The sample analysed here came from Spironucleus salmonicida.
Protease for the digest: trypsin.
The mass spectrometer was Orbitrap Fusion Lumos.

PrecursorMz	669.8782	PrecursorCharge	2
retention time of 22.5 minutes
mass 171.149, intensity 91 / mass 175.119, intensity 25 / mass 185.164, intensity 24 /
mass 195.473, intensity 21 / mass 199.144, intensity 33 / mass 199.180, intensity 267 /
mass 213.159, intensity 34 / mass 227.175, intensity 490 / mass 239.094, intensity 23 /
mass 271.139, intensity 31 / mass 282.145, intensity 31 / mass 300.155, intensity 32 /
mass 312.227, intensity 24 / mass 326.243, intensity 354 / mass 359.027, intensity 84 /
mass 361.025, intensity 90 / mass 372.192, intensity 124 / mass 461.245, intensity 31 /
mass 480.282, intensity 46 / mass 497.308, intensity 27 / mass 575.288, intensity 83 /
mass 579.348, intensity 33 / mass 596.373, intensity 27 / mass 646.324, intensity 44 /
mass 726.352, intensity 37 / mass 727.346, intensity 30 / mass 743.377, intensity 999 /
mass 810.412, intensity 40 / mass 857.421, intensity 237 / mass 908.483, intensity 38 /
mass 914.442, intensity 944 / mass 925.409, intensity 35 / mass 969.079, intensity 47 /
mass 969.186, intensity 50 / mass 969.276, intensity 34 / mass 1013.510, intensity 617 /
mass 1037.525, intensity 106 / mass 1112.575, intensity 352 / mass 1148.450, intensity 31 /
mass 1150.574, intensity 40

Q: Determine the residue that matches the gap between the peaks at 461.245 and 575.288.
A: Difference 114.043, in line with asparagine (N) (residue mass 114.043).

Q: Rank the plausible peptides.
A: ILVVGNPANTNAR
How sure: 0.99

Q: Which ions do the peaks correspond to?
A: 171.149 [int(VV-CO)], 175.119 [y1], 185.164 [int(LV-CO)], 199.144 [int(VV)], 199.180 [a2], 213.159 [int(LV)], 227.175 [b2], 271.139 [int(VGN)], 312.227 [int(LVV)], 326.243 [b3], 372.192 [y7 2+], 461.245 [y4], 575.288 [y5], 579.348 [b6-NH3], 596.373 [b6], 646.324 [y6], 726.352 [y7-NH3], 743.377 [y7], 857.421 [y8], 914.442 [y9], 1013.510 [y10], 1112.575 [y11]

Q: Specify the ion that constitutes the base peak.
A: For m/z 743.377, the assignment is y7: the last 7 residues (PANTNAR), charge 1+.

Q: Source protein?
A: malate dehydrogenase (SS50377_15717, K7RUK8), residues 138 to 150.